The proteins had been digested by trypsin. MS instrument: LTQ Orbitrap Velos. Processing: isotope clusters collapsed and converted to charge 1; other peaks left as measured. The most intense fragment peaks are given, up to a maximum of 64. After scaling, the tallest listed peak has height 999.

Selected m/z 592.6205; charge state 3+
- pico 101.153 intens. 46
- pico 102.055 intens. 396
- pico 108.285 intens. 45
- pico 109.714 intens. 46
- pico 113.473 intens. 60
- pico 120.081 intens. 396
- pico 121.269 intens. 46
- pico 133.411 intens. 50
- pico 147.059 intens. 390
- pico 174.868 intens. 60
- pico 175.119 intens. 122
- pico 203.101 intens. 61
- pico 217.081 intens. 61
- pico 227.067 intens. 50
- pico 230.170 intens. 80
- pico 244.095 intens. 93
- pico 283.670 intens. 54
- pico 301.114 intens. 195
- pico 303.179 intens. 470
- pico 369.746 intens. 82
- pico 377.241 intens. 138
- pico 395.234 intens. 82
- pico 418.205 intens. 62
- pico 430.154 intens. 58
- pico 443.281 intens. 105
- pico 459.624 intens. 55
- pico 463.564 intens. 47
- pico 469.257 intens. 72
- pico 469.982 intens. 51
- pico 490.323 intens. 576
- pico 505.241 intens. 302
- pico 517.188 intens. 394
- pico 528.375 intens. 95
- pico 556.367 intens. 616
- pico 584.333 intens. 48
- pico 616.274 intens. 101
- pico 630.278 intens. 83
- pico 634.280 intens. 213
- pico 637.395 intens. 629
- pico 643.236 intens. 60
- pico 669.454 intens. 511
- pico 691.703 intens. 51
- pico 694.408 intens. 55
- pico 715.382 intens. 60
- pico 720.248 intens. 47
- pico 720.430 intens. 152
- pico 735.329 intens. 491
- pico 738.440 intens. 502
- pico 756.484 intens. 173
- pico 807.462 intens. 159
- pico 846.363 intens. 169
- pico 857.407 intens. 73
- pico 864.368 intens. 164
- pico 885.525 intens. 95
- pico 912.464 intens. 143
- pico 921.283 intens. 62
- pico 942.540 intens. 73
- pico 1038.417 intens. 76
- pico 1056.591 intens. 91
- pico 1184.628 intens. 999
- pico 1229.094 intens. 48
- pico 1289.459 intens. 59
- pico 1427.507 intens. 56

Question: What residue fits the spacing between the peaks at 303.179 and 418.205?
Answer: The match is aspartate (D): gap 115.026, residue mass 115.027.

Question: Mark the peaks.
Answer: 175.119 is y1, 303.179 is y2, 418.205 is y3, 505.241 is y4, 634.280 is y5, 735.329 is y6, 864.368 is y7, 1038.417 is y8, 377.241 is b1, 490.323 is b2, 637.395 is b3, 738.440 is b4, 616.274 is y5-H2O, 846.363 is y7-H2O, 720.430 is b4-H2O, 217.081 is int. ES, 244.095 is int. DQ, 102.055 is immonium E, 120.081 is immonium F, 230.170 is tag ion

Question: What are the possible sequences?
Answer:
* [TMT6plex]-FLFTC[Propionamide]ETESDQR [99%]